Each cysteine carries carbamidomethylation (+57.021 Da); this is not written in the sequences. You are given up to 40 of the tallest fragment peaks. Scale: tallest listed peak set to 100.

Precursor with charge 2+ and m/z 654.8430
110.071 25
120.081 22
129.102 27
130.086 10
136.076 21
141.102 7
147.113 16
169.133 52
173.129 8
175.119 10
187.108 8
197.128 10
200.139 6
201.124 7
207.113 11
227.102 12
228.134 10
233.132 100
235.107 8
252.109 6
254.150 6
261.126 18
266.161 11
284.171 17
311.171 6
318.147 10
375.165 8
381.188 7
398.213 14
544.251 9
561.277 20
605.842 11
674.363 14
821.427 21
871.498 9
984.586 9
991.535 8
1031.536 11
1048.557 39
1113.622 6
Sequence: M(ox)IGGLFIYNHK
Chance of being right: 0.99
Mods: oxidation on M1
Formula: C61H93N15O15S
Monoisotopic mass: 1307.6696 Da
Precursor mass error: +1.4 ppm
Share of listed intensity explained: 74%
Backbone bonds with an ion: 9 of 10
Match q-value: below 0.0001
Taxon: Homo sapiens
Measured neutral mass: 1307.671 Da
Stretches of unproven order: M1-I2
Matched peaks: 110.071 is H immonium | 120.081 is F immonium | 129.102 is y1-H2O | 130.086 is y1-NH3 | 136.076 is Y immonium | 147.113 is y1 | 197.128 is b2-CH4SO | 228.134 is int. IGG | 233.132 is a2 | 252.109 is int. NH | 254.150 is b3-CH4SO | 261.126 is b2 | 266.161 is y2-H2O | 284.171 is y2 | 311.171 is b4-CH4SO | 318.147 is b3 | 375.165 is b4 | 381.188 is y3-NH3 | 398.213 is y3 | 544.251 is y4-NH3 | 561.277 is y4 | 674.363 is y5 | 821.427 is y6 | 991.535 is y8 | 1031.536 is y9-NH3 | 1048.557 is y9

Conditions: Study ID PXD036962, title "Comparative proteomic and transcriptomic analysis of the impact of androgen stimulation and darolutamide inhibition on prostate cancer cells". The sample originates from Homo sapiens. Conditions of this sample: strain: VCaP; material: prostate cancer cell line. Protease: trypsin. Acquisition details: instrument Q Exactive Plus, fragmentation HCD.